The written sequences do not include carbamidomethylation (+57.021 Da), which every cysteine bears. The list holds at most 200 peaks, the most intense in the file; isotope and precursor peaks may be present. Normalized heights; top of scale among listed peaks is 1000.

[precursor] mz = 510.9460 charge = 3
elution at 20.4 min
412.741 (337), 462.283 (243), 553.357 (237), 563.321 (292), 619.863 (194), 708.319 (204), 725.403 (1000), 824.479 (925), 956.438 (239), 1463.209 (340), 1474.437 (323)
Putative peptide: EYITTVVGDIHKR [0.99]
Modified residues: none | Monoisotopic mass: 1529.8202 Da | Mass error: -2.6 ppm | Explained intensity: 69% | Backbone bonds with an ion: 5 of 12 | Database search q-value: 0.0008 | Protein: Putative ribosomal large subunit pseudouridine synthase SVR1, chloroplastic (SVR1, Q8L960) | Protein positions: 303-315 | Species: Arabidopsis thaliana | Order taken from the database: E1-Y2, T4-V6, G8-D9, I10-R13
Fragment matches: 412.741 y(7)(2+), 553.357 y(4), 563.321 y(10)(2+), 619.863 y(11)(2+), 725.403 y(6), 824.479 y(7)

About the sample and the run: The sample derives from Arabidopsis thaliana. Experimental condition: material: rosette leaf, StrepTactin affinity eluate. Digested with trypsin. For these measurements the instrument was Q Exactive.